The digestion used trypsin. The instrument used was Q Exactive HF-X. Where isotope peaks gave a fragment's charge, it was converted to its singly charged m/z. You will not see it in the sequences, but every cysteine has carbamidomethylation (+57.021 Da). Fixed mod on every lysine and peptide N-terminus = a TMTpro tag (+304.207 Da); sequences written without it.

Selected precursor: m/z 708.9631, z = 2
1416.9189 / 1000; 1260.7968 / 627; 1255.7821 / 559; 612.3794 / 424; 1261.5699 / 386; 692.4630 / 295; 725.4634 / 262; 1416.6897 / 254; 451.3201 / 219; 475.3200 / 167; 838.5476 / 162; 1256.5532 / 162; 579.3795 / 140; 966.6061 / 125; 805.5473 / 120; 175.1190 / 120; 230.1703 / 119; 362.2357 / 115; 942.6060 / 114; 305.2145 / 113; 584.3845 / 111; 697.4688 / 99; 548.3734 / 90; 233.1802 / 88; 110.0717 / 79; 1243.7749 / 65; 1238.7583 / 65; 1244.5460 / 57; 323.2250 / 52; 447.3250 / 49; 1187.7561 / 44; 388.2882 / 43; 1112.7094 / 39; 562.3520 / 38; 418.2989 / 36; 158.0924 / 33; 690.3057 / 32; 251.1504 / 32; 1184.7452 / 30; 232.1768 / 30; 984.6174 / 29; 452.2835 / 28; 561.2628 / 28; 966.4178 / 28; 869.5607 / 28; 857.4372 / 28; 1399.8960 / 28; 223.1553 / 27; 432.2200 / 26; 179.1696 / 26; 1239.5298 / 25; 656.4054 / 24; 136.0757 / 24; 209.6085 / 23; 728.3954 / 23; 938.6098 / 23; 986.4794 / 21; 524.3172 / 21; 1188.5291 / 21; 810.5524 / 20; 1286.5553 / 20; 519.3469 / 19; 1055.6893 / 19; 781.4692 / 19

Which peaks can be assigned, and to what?
imm. H (110.07) | cleaved tag (305.21) | b1+ (362.24) | a2+ (447.33) | y1+ (451.32) | b2+ (475.32) | y2-NH3+ (562.35) | y2+ (579.38) | a3+ (584.38) | b3+ (612.38) | y3+ (692.46) | a4+ (697.47) | b4+ (725.46) | y4+ (805.55) | a5+ (810.55) | b5+ (838.55) | a6+ (938.61) | y5+ (942.61) | b6+ (966.61) | y6+ (1055.69) | precursor+ (1416.92)

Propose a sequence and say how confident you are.
GLHILQK (99%)

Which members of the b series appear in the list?
b1, b2, b3, b4, b5 and b6.